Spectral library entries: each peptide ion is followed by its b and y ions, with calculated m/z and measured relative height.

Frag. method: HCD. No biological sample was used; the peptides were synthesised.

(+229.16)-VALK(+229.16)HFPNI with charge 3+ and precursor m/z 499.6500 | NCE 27
	246.145 40 y2
	343.198 460 y3
	435.812 110 b4^2+
	490.266 80 y4
	504.342 560 b5^2+
	577.876 1000 b6^2+
	683.424 20 b8^2+

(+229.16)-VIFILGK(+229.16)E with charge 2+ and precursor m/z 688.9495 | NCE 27
	329.239 1000 b1
	442.323 750 b2
	505.318 90 y2
	562.340 770 y3
	589.391 440 b3
	615.423 630 b7^2+
	675.424 690 y4
	702.475 540 b4
	788.508 320 y5
	815.559 520 b5
	872.581 60 b6
	935.576 550 y6
	1048.660 600 y7

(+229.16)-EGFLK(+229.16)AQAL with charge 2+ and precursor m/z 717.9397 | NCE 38
	132.102 40 y1
	203.139 20 y2
	359.213 480 b1
	416.234 160 b2
	517.326 510 b5^2+
	538.837 200 y8^2+
	552.845 450 b6^2+
	563.303 290 b3
	616.874 1000 b7^2+
	652.392 390 b8^2+
	676.387 190 b4
	759.493 160 y5
	872.577 80 y6
	1019.645 30 y7
	1033.645 20 b5
	1076.667 190 y8
	1104.682 20 b6

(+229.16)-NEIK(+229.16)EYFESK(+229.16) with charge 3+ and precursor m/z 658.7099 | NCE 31
	344.213 220 b1
	376.276 230 y1
	463.308 610 y2
	472.302 260 b4^2+
	473.256 490 b2
	536.824 1000 b5^2+
	586.340 180 b3
	592.350 400 y3
	618.355 940 b6^2+
	691.890 590 b7^2+
	694.895 360 y7^2+
	739.419 570 y4
	751.437 690 y8^2+
	756.411 810 b8^2+
	799.927 210 b9^2+
	815.958 350 y9^2+
	902.482 510 y5
	1031.525 260 y6
	1235.704 50 b6